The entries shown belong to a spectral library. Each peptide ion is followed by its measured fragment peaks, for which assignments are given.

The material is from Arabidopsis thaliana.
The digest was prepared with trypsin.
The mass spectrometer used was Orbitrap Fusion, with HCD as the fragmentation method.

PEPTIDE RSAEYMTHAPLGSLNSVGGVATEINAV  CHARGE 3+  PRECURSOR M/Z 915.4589
(110.071,11.5) "imm. H"
(141.066,11.5)
(158.092,23.4) "b3^2+"
(168.281,11.9)
(181.632,55.5)
(186.087,20.4) "internal-NA"
(206.942,11.5)
(228.135,17.0) "internal-LN"
(235.535,12.5)
(295.463,12.0)
(312.672,11.6)
(437.361,13.4)
(444.225,17.7) "b4"
(488.714,31.2) "b8^2+"
(524.237,17.6) "b9^2+"
(524.743,20.9) "b9^2+ M+1"
(553.658,13.4)
(590.296,19.3)
(629.310,21.0) "b11^2+"
(701.835,13.6)
(749.364,20.0) "b14-17^2+"
(757.889,14.1) "b14^2+"
(814.895,21.1) "b15^2+"
(839.372,26.3) "b7"
(849.407,41.4) "b16-18^2+"
(850.422,21.4)
(858.417,47.2) "b16^2+"
(899.442,41.0) "b17-17^2+"
(908.449,30.6)
(927.936,14.7) "b18-17^2+"
(936.460,19.8) "b18^2+"
(936.961,28.1) "b18^2+ M+1"
(964.971,79.3) "b19^2+"
(976.433,36.3) "b8"
(1000.495,27.7)
(1014.501,31.9) "b20^2+"
(1019.474,26.3) "a9"
(1020.454,17.1)
(1047.467,100.0) "b9"
(1050.027,20.7) "b21^2+"
(1050.528,29.5) "b21^2+ M+1"
(1165.067,26.2) "b23^2+"
(1940.405,17.6)
ID confidence: 0.99

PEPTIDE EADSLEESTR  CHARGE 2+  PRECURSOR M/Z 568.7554
(84.045,6.9) "imm. E-18"
(86.097,18.1) "imm. L/I"
(88.040,9.5) "imm. D"
(97.977,3.1)
(102.056,12.6) "a1"
(118.118,2.8)
(155.083,28.8)
(155.119,4.4)
(158.093,4.4) "y1-17"
(173.094,38.9) "a2"
(173.131,6.8) "internal-SL-28"
(175.074,12.3) "internal-DS-28"
(175.121,16.4) "y1"
(181.623,8.6)
(183.060,5.7)
(183.079,37.5) "b2-18"
(185.058,3.5) "internal-DS-18"
(201.090,8.8) "b2"
(201.126,4.9) "internal-SL"
(202.089,3.1)
(203.069,8.6) "internal-DS"
(243.136,4.6) "internal-LE"
(259.094,2.9) "internal-EE"
(259.142,3.1) "y2-17"
(270.150,3.7)
(274.107,3.1) "internal-ADS"
(276.171,8.3) "y2"
(280.512,3.0)
(298.108,18.2) "b3-18"
(298.141,4.1)
(316.117,4.2) "b3"
(339.133,3.6)
(340.286,2.9)
(346.177,3.4) "y3-17"
(349.113,3.5)
(357.147,8.1)
(358.143,3.1)
(363.204,33.3) "y3"
(367.131,24.0)
(367.175,3.0)
(384.182,2.8)
(385.141,27.1) "b4-18"
(411.713,2.9)
(452.220,15.6)
(470.233,5.2)
(471.229,4.4)
(474.237,6.2) "y4-18"
(475.234,5.0)
(480.216,9.6)
(492.249,48.0) "y4"
(586.265,3.6)
(603.284,14.2) "y5-18"
(604.283,15.9)
(621.294,89.4) "y5"
(622.297,100.0)
(734.381,23.2) "y6"
(735.382,45.9)
(804.405,4.7)
(821.414,19.4) "y7"
(822.415,40.0)
(919.434,6.4)
(936.443,16.3) "y8"
(937.445,64.1)
(1008.485,4.8)
ID confidence: 0.99

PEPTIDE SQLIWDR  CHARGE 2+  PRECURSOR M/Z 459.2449
(78.042,3.7)
(78.046,3.5)
(84.044,5.0) "imm. Q-17"
(84.081,5.9)
(86.096,60.2) "imm. L/I"
(101.071,8.4) "imm. Q"
(105.066,60.9)
(120.081,9.4)
(129.102,4.8)
(130.087,2.6)
(136.076,2.8)
(145.097,32.6)
(157.133,4.8)
(158.093,5.5) "y1-17"
(159.091,10.0) "imm. W"
(164.034,4.9)
(171.112,4.4)
(173.092,24.8)
(173.128,3.5)
(175.119,46.8) "y1"
(181.060,21.7)
(181.629,6.2)
(187.143,5.1)
(188.103,5.0) "a2"
(198.088,2.7) "b2-18"
(199.071,10.7) "b2-17"
(199.180,5.5) "internal-LI-28"
(207.114,2.8)
(216.098,88.1) "b2"
(227.175,4.2) "internal-LI"
(232.141,2.9)
(273.119,5.9) "y2-17"
(276.157,2.9)
(284.159,5.1)
(285.088,3.4)
(290.146,6.6) "y2"
(295.157,2.6) "y4^2+"
(300.154,4.0)
(302.117,3.0)
(312.155,4.4) "b3-17"
(329.181,11.2) "b3"
(331.209,4.7)
(332.207,3.8)
(377.705,2.6)
(406.725,6.2) "y6-18^2+"
(442.172,9.1)
(444.290,4.5)
(476.225,45.0) "y3"
(504.283,5.3)
(535.021,2.6)
(537.768,2.7)
(572.281,2.7) "y4-17"
(574.335,3.9)
(589.308,61.7) "y4"
(617.357,6.1)
(630.355,10.7)
(631.359,24.9)
(632.361,31.4)
(651.101,3.1)
(702.256,5.2)
(702.391,100.0) "y5"
(744.441,10.1)
(745.444,26.3)
(813.421,15.8) "y6-17"
ID confidence: 0.99